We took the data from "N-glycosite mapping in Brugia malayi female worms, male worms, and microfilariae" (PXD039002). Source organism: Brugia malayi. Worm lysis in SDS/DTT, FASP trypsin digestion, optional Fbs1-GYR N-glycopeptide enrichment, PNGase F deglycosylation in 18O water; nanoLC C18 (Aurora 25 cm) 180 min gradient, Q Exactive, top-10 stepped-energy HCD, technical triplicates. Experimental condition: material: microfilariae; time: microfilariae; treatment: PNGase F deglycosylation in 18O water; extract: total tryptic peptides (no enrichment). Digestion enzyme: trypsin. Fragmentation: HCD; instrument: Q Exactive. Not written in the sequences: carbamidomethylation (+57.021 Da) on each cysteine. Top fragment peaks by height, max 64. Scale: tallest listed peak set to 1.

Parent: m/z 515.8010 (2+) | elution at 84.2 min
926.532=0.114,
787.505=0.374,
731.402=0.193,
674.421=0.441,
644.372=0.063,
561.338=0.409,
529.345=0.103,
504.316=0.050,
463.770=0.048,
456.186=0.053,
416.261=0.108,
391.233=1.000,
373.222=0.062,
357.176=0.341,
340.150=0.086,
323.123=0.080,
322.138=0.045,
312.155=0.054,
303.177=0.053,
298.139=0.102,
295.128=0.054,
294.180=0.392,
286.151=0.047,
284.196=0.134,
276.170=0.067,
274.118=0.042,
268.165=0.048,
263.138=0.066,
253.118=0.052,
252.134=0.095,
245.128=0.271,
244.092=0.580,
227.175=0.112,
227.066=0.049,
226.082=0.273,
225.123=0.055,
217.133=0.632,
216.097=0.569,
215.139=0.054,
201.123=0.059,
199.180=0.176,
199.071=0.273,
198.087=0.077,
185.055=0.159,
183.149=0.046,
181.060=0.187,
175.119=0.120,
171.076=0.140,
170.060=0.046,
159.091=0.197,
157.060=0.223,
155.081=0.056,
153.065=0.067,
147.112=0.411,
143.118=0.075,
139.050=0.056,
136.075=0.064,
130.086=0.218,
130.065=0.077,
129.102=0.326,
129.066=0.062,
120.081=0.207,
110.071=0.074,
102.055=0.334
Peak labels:
102.055 → immonium E
120.081 → immonium F
129.102 → y1-H2O
130.086 → y1-NH3
147.112 → y1
199.180 → internal-LL-CO
216.097 → a2
217.133 → internal-PF-CO
226.082 → b2-H2O
227.066 → b2-NH3
227.175 → internal-LL
244.092 → b2
245.128 → internal-PF
268.165 → internal-GLP
276.170 → y2-H2O
284.196 → internal-LLG
294.180 → y2
340.150 → b3-NH3
357.176 → b3
373.222 → y3-H2O
391.233 → y3
504.316 → y4
561.338 → y5
674.421 → y6
787.505 → y7
Sequence: NELLGLPFK - 0.99
Precursor mass error: +1.5 ppm | Backbone bonds with an ion: 7 of 8 | Neutral mass: 1029.587 Da | Order taken from the database: N1-E2